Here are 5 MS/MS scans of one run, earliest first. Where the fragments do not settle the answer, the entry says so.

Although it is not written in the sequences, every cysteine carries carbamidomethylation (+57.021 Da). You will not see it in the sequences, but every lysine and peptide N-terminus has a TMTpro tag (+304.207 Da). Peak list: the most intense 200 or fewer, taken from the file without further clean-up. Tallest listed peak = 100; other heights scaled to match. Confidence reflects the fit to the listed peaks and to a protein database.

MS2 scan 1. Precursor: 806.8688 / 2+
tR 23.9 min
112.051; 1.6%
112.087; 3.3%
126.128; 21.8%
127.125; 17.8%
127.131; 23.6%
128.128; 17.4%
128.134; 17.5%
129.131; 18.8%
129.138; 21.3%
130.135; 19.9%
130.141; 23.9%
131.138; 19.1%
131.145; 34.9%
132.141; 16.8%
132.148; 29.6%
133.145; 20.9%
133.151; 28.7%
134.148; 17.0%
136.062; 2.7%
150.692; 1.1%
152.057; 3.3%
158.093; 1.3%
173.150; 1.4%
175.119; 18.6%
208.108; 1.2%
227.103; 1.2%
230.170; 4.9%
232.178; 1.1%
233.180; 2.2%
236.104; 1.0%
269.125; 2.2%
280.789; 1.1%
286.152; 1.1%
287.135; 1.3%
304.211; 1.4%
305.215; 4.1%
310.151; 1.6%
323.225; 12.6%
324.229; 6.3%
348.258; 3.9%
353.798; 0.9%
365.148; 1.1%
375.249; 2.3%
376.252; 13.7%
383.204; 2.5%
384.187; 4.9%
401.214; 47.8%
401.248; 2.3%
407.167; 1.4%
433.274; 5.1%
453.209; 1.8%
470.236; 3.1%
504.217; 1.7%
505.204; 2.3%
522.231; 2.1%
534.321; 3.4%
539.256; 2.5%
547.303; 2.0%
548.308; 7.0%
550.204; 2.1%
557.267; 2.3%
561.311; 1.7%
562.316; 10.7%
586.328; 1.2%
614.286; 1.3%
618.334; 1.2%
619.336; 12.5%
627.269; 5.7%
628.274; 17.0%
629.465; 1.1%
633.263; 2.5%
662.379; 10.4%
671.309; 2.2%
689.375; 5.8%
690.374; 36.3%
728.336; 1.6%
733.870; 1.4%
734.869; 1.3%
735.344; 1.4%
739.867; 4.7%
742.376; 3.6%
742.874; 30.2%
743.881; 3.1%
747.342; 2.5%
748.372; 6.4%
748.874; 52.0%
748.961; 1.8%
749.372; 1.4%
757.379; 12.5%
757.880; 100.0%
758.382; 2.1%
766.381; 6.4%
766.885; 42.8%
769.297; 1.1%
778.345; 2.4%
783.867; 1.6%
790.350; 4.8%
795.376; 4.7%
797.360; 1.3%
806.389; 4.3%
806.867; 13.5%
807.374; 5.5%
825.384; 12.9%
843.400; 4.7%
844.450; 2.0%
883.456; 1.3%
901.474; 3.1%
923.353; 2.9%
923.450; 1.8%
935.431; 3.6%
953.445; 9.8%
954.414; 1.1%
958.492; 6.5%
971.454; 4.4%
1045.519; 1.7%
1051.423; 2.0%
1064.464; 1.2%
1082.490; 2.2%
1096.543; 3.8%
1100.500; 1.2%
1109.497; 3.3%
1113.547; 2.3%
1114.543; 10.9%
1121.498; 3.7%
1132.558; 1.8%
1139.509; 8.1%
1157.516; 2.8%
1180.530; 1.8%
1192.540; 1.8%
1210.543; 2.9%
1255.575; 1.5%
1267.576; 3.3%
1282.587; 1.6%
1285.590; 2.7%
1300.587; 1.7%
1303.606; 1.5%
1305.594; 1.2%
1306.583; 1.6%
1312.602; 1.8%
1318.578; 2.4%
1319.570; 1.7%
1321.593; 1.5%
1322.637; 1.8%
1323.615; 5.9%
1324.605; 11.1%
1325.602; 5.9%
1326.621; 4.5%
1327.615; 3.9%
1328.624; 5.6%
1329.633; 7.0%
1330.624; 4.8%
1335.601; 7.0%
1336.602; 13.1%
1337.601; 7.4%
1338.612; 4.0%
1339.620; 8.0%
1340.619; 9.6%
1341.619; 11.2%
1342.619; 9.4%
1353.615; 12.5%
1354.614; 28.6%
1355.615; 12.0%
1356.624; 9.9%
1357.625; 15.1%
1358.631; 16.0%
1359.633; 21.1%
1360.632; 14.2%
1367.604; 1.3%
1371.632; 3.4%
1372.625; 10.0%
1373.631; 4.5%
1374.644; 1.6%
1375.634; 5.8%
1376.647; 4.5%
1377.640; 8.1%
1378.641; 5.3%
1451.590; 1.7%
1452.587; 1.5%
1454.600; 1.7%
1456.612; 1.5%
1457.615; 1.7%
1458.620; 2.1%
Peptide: AGEGAPGGGSS(ph)PER (secure)
Modified residues: phosphorylation on S11
Chemical formula: C56[13C]7H103N18[15N]2O27P
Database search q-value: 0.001
Stretches of unproven order: P6-G7, P12-E13
Peak labels:
112.09,immonium R-NH3
126.13,reporter ion
127.13,reporter ion
127.13,reporter ion
128.13,reporter ion
128.13,reporter ion
129.13,reporter ion
129.14,reporter ion
130.14,reporter ion
130.14,reporter ion
131.14,reporter ion
131.15,reporter ion
132.14,reporter ion
132.15,reporter ion
133.15,reporter ion
133.15,reporter ion
134.15,reporter ion
158.09,y1-NH3
175.12,y1
269.13,internal-PGGG
286.15,y2-H2O
287.14,y2-NH3
305.22,cleaved tag
348.26,a1
376.25,b1
383.20,y3-H2O
384.19,y3-NH3
401.21,y3
433.27,b2
470.24,y4-H3PO4
534.32,a3
550.20,y4-H2O
557.27,y5-H3PO4
562.32,b3
614.29,y6-H3PO4
619.34,b4
662.38,a5
671.31,y7-H3PO4
690.37,b5
728.34,y8-H3PO4
757.88,p-H3PO4 2+
758.38,p-H3PO4 2+ M+1
806.87,p 2+
807.37,p 2+ M+1
825.38,y9-H3PO4
844.45,b7
883.46,b8-H2O
901.47,b8
923.35,y9
953.45,y11-H3PO4
958.49,b9
1045.52,b10
1051.42,y11
1082.49,y12-H3PO4
1114.54,b11-H3PO4
1139.51,y13-H3PO4

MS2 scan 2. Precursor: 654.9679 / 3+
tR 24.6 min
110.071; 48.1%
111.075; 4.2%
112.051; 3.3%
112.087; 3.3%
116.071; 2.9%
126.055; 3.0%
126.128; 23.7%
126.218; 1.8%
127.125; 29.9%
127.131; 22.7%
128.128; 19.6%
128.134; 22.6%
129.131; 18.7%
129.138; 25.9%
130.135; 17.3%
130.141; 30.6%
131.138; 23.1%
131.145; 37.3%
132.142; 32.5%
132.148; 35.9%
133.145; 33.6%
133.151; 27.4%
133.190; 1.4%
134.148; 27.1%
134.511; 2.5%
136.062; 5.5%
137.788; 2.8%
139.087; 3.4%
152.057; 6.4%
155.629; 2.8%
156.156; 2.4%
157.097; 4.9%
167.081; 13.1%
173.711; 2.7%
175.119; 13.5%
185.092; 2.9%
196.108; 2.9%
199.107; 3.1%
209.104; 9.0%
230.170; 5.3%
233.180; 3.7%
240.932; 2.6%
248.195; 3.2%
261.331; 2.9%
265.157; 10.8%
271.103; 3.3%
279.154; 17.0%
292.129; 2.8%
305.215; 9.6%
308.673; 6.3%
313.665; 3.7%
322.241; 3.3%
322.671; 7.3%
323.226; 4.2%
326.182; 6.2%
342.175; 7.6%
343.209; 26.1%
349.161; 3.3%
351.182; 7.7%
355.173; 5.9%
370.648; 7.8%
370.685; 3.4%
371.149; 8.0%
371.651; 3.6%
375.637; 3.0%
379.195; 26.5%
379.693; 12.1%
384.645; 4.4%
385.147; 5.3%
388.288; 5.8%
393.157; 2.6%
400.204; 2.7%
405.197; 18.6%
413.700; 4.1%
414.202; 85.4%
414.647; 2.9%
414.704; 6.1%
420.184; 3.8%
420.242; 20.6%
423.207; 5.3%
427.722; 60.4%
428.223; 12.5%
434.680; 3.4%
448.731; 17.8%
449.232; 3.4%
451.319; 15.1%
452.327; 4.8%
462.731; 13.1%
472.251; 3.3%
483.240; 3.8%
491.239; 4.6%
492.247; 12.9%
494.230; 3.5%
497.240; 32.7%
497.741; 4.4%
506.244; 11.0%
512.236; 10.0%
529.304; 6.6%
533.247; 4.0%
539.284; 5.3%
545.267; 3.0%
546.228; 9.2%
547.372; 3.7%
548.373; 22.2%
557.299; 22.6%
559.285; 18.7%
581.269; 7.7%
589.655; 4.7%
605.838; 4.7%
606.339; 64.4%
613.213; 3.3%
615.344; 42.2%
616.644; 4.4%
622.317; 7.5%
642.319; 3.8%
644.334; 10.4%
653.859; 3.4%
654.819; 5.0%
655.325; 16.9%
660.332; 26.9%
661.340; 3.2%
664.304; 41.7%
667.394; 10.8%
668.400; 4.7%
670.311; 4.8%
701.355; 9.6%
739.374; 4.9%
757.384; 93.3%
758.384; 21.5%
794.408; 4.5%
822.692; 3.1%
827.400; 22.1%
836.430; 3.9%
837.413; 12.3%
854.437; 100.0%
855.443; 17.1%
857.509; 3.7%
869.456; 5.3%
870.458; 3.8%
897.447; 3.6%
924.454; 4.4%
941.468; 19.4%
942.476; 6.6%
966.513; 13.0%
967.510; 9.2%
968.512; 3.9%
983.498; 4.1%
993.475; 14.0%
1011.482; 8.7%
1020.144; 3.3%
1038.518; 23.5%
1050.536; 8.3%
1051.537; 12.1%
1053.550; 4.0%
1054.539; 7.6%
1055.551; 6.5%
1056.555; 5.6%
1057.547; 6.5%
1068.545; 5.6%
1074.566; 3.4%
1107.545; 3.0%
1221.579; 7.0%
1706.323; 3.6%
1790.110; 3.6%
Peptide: DHSGGS(ph)PSPPTSEPAR (secure)
Modified residues: phosphorylation on S6
Chemical formula: C72[13C]7H125N22[15N]2O32P
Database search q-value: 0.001
Stretches of unproven order: G5-S6, P14-A15
Peak labels:
110.07,immonium H
111.08,immonium H M+1
112.09,immonium R-NH3
126.13,reporter ion
127.13,reporter ion
127.13,reporter ion
128.13,reporter ion
128.13,reporter ion
129.13,reporter ion
129.14,reporter ion
130.14,reporter ion
130.14,reporter ion
131.14,reporter ion
131.15,reporter ion
132.14,reporter ion
132.15,reporter ion
133.15,reporter ion
133.15,reporter ion
134.15,reporter ion
157.10,internal-PS-CO
167.08,internal-PS-H2O
175.12,y1
185.09,internal-PS
199.11,internal-PT
279.15,b2 2+
305.22,cleaved tag
313.67,b3-H2O 2+
322.67,b3 2+
326.18,y3-NH3
342.18,b4-H2O 2+
343.21,y3
351.18,b4 2+
370.69,b5-H2O 2+
379.20,y7 2+
379.69,y7 2+ M+1
414.20,b6-H3PO4 2+
414.70,b6-H3PO4 2+ M+1
420.24,b1
427.72,y8 2+
428.22,y8 2+ M+1
462.73,b7-H3PO4 2+
472.25,y4
506.24,b8-H3PO4 2+
512.24,internal-PPTSE
529.30,a2
539.28,b2-H2O
546.23,b8-H2O 2+
557.30,b2
559.29,y5
642.32,y6-H2O
644.33,b3
660.33,y6
661.34,y6 M+1
701.36,b4
739.37,y7-H2O
757.38,y7
758.38,y7 M+1
827.40,b6-H3PO4
836.43,y8-H2O
837.41,y8-NH3
854.44,y8
855.44,y8 M+1
924.45,b7-H3PO4
941.47,y9
942.48,y9 M+1
1011.48,b8-H3PO4
1038.52,y10
1107.55,y11-H3PO4
1221.58,y13-H3PO4

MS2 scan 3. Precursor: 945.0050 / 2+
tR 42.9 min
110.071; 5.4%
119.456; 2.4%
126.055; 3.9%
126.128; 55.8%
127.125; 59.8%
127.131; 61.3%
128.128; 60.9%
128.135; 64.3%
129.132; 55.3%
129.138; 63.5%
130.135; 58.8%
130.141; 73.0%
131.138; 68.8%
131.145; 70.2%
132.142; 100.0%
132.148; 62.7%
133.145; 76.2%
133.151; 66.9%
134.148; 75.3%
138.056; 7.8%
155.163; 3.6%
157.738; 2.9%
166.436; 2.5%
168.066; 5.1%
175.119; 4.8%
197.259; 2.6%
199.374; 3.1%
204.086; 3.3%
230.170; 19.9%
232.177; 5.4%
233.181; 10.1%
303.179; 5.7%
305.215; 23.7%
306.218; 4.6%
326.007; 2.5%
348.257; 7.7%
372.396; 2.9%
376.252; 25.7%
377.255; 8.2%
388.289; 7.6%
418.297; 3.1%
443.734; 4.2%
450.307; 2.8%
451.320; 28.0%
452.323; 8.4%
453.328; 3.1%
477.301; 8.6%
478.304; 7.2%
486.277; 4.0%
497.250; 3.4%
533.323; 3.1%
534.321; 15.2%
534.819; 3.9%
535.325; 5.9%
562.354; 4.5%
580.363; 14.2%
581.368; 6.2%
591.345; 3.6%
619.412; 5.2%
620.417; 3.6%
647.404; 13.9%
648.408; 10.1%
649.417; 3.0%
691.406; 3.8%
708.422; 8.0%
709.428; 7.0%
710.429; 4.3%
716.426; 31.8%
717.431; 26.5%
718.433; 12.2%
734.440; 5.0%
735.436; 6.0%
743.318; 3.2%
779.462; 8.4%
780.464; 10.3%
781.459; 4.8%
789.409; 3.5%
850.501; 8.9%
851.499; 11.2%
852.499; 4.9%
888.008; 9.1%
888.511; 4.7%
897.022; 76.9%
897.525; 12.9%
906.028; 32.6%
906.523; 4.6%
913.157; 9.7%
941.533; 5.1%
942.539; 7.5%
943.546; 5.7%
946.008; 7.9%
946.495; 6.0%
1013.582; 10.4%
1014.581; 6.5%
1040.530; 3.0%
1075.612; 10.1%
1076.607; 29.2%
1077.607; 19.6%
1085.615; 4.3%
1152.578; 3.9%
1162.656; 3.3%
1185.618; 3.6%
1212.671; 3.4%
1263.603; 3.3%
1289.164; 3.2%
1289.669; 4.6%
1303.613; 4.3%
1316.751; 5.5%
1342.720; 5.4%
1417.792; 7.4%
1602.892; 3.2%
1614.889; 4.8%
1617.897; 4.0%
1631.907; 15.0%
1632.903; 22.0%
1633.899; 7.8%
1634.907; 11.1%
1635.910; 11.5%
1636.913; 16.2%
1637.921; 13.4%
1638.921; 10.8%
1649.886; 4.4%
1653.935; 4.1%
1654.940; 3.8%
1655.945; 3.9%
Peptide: ATGLS(ph)PQAAQEK (secure)
Modified residues: phosphorylation on S5
Chemical formula: C66[13C]14H136N17[15N]4O28P
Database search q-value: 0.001
Stretches of unproven order: P6-Q7
Peak labels:
126.13,reporter ion
127.13,reporter ion
127.13,reporter ion
128.13,reporter ion
128.14,reporter ion
129.13,reporter ion
129.14,reporter ion
130.14,reporter ion
130.14,reporter ion
131.14,reporter ion
131.15,reporter ion
132.14,reporter ion
132.15,reporter ion
133.15,reporter ion
133.15,reporter ion
134.15,reporter ion
305.22,cleaved tag
306.22,cleaved tag M+1
348.26,a1
376.25,b1
377.26,b1 M+1
451.32,y1
452.32,y1 M+1
453.33,y1 M+2
477.30,b2
534.32,b3
535.33,b3 M+1
562.35,y2-H2O
580.36,y2
581.37,y2 M+1
619.41,a4
620.42,a4 M+1
647.40,b4
648.41,b4 M+1
649.42,b4 M+2
708.42,y3
709.43,y3 M+1
710.43,y3 M+2
716.43,b5-H3PO4
717.43,b5-H3PO4 M+1
718.43,b5-H3PO4 M+2
779.46,y4
850.50,y5
941.53,b7-H3PO4
1075.61,y7

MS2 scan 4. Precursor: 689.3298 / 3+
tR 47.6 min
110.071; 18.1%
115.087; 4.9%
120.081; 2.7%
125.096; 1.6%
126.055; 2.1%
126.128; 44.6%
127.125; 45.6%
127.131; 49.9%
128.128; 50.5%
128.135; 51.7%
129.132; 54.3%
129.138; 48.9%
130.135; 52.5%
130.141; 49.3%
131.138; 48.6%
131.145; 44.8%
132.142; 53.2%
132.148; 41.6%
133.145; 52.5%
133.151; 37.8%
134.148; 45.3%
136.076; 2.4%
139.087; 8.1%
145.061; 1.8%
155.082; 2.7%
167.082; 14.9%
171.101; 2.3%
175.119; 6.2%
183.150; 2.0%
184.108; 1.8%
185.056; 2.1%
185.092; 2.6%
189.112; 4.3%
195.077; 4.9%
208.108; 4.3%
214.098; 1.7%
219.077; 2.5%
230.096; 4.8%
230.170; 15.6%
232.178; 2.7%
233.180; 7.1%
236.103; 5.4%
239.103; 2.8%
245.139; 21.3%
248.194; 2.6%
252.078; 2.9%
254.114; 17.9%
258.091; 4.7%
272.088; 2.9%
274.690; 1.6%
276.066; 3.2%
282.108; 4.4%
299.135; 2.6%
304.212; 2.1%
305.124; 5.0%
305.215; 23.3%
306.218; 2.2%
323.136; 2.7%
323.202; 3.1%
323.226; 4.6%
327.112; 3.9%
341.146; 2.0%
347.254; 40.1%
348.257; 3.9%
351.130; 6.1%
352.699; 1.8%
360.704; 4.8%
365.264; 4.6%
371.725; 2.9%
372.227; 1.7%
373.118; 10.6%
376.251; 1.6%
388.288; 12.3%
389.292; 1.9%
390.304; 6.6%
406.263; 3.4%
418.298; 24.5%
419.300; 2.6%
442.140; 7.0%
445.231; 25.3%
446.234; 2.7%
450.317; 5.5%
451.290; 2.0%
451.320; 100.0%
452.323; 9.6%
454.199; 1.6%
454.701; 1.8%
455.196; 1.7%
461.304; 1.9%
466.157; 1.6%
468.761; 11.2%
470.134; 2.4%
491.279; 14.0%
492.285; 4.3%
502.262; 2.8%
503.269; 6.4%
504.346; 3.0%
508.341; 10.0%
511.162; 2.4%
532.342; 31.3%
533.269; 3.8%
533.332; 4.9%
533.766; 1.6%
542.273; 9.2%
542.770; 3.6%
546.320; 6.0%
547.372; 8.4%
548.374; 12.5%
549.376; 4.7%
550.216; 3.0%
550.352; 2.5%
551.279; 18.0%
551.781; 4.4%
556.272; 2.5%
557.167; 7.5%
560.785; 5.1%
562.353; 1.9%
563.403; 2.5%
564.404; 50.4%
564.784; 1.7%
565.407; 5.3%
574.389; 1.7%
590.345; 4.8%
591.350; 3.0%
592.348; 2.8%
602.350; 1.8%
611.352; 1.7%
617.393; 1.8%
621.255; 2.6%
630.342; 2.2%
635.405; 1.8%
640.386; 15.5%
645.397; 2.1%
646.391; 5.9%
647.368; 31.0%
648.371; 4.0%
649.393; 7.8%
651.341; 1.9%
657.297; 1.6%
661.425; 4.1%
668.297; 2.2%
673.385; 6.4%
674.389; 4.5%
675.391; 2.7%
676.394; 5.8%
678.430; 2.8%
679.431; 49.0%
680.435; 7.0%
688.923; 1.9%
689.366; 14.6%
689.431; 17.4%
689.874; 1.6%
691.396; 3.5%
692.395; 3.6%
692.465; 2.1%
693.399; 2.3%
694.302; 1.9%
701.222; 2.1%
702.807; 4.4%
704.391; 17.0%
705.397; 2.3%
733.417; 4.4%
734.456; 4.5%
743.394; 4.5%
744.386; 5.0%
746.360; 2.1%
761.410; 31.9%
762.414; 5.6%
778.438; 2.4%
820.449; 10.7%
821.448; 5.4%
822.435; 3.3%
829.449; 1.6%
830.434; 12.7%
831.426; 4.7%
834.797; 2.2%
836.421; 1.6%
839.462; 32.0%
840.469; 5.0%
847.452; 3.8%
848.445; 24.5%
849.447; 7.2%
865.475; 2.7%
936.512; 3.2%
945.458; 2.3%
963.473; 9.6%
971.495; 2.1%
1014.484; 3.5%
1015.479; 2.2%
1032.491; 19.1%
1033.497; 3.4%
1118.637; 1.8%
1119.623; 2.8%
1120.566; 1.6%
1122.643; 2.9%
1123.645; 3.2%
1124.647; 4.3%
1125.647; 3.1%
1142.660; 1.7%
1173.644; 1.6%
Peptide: LNN(deam)GGSDS(ph)PCDLK (probable)
Modified residues: deamidation on N3 and phosphorylation on S8
Chemical formula: C70[13C]14H139N18[15N]4O33PS
Stretches of unproven order: none
Peak labels:
126.13,reporter ion
127.13,reporter ion
127.13,reporter ion
128.13,reporter ion
128.14,reporter ion
129.13,reporter ion
129.14,reporter ion
130.14,reporter ion
130.14,reporter ion
131.14,reporter ion
131.15,reporter ion
132.14,reporter ion
132.15,reporter ion
133.15,reporter ion
133.15,reporter ion
134.15,reporter ion
145.06,internal-GS
230.10,internal-PC-CO
258.09,internal-PC
276.07,internal-CD
305.22,cleaved tag
306.22,cleaved tag M+1
373.12,internal-PCD
390.30,a1
418.30,b1
419.30,b1 M+1
451.32,y1
452.32,y1 M+1
468.76,y5 2+
503.27,y6-H3PO4 2+
504.35,a2
532.34,b2
560.79,y7-H3PO4 2+
564.40,y2
565.41,y2 M+1
630.34,b3-NH3
647.37,b3
648.37,b3 M+1
661.43,y3-H2O
676.39,a4
679.43,y3
680.44,y3 M+1
704.39,b4
705.40,b4 M+1
733.42,a5
743.39,b5-H2O
744.39,b5-NH3
761.41,b5
762.41,b5 M+1
820.45,a6
821.45,y4-H2O
822.44,y4-NH3
830.43,b6-H2O
839.46,y4
840.47,y4 M+1
848.45,b6
849.45,b6 M+1
936.51,y5
945.46,b7-H2O
963.47,b7
1032.49,b8-H3PO4
1033.50,p 2+
1120.57,y7-H3PO4

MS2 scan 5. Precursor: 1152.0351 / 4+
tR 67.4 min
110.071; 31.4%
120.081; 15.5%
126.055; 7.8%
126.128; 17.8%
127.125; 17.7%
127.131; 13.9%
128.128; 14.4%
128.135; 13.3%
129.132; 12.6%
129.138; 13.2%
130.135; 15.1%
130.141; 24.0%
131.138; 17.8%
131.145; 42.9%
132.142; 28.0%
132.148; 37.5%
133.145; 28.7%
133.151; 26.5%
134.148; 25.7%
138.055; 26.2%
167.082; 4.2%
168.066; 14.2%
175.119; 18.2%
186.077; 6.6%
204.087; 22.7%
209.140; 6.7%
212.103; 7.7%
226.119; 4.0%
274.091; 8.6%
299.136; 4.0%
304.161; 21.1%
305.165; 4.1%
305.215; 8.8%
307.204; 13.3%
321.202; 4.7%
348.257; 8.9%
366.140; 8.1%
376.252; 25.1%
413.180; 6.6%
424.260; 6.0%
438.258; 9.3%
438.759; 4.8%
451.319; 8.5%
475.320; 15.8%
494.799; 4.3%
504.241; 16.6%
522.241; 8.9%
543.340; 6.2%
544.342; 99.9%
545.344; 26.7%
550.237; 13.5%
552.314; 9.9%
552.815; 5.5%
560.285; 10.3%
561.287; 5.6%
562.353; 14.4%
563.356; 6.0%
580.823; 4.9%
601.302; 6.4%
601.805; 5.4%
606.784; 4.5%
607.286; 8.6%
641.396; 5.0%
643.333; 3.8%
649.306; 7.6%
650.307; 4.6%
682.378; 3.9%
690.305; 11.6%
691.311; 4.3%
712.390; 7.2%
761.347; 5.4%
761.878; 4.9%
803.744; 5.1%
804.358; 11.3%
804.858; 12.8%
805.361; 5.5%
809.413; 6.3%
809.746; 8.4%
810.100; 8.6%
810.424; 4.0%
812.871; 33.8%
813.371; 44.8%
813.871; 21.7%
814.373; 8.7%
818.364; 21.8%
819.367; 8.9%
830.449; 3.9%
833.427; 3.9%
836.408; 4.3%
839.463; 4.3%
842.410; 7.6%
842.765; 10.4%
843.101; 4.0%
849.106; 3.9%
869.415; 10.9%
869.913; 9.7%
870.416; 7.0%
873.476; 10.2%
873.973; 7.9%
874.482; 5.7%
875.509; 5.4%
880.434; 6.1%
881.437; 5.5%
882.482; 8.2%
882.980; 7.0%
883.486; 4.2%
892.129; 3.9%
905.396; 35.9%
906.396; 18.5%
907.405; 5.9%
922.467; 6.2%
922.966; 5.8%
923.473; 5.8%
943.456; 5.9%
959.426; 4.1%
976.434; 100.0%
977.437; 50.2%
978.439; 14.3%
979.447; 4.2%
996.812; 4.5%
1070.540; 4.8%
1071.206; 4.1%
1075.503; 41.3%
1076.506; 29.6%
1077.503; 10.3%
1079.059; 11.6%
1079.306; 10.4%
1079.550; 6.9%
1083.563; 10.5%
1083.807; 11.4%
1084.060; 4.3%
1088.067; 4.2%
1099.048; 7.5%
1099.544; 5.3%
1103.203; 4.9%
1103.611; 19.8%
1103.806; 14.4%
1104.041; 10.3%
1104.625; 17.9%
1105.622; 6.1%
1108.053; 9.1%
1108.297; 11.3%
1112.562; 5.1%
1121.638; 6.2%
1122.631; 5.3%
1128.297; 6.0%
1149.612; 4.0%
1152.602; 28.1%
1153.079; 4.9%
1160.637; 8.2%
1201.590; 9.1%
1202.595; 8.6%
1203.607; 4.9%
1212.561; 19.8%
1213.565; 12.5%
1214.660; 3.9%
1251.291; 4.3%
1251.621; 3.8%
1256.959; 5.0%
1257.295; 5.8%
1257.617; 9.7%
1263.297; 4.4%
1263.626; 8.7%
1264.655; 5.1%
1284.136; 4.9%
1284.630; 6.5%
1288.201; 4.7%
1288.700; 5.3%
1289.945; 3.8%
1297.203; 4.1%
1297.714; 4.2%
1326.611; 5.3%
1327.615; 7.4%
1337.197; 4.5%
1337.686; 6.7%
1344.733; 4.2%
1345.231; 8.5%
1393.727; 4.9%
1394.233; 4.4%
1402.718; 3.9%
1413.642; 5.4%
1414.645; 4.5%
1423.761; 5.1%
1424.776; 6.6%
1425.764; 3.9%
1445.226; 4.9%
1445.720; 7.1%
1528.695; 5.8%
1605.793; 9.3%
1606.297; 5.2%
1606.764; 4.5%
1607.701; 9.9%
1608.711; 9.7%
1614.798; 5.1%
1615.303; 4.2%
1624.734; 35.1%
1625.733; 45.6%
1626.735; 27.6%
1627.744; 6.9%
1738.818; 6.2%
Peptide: AVS(ph)PPHLDGPPS(ph)PRS(ph)PVIGSEVFLPNSNHVASGAGEAEER (uncertain); else AVS(ph)PPHLDGPPSPRS(ph)PVIGS(ph)EVFLPNSNHVASGAGEAEER (outside chance); else AVS(ph)PPHLDGPPS(ph)PRSPVIGS(ph)EVFLPNSNHVASGAGEAEER (outside chance)
Peak labels under the best match:
110.07,immonium H
120.08,immonium F
126.13,reporter ion
127.13,reporter ion
127.13,reporter ion
128.13,reporter ion
128.14,reporter ion
129.13,reporter ion
129.14,reporter ion
130.14,reporter ion
130.14,reporter ion
131.14,reporter ion
131.15,reporter ion
132.14,reporter ion
132.15,reporter ion
133.15,reporter ion
133.15,reporter ion
134.15,reporter ion
175.12,y1
212.10,internal-PN
299.14,internal-PNS
304.16,y2
305.17,y2 M+1
305.22,cleaved tag
348.26,a1
376.25,b1
413.18,internal-PNSN
438.26,b6-H3PO4 2+
438.76,b6-H3PO4 2+ M+1
475.32,b2
494.80,b7-H3PO4 2+
504.24,y4
544.34,b3-H3PO4
545.34,b3-H3PO4 M+1
550.24,internal-PNSNH
552.31,b8-H3PO4 2+
552.82,b8-H3PO4 2+ M+1
560.29,internal-PPHLD
561.29,internal-PPHLD M+1
580.82,b9-H3PO4 2+
601.30,b8 2+
601.81,b8 2+ M+1
606.78,y12 2+
641.40,b4-H3PO4
649.31,internal-PNSNHV
650.31,internal-PNSNHV M+1
690.31,y6
691.31,y6 M+1
761.35,y7
804.36,y16-NH3 2+
804.86,y16-NH3 2+ M+1
805.36,y16-NH3 2+ M+2
812.87,y16 2+
813.37,y16 2+ M+1
813.87,y16 2+ M+2
814.37,y16 2+ M+3
818.36,y8
819.37,y8 M+1
869.42,y17 2+
869.91,y17 2+ M+1
870.42,y17 2+ M+2
875.51,b6-H3PO4
905.40,y9
906.40,y9 M+1
907.41,y9 M+2
976.43,y10
977.44,y10 M+1
978.44,y10 M+2
979.45,y10 M+3
1075.50,y11
1076.51,y11 M+1
1077.50,y11 M+2
1103.61,b8-H3PO4
1160.64,b9-H3PO4
1201.59,b8
1202.60,b8 M+1
1203.61,b8 M+2
1212.56,y12
1213.57,y12 M+1
1326.61,y13
1327.62,y13 M+1
1413.64,y14
1414.65,y14 M+1
1607.70,y16-NH3
1608.71,y16-NH3 M+1
1624.73,y16
1625.73,y30 2+

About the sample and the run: Source organism: Homo sapiens. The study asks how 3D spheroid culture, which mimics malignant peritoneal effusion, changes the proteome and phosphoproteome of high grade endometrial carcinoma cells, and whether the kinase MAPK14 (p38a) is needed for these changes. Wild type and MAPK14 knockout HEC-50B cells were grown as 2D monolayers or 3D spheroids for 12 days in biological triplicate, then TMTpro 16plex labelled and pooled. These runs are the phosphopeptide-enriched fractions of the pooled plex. Recorded for this sample: strain: HEC-50B; material: cells; time: 12 days culture; extract: phosphopeptides (Fe-NTA enrichment); mixed conditions: wild type and MAPK14 knockout, 2D monolayer and 3D spheroid; fraction: 3. The proteins underwent trypsin digestion. Mass spectrometer: Orbitrap Exploris 480. Fragmentation method: HCD.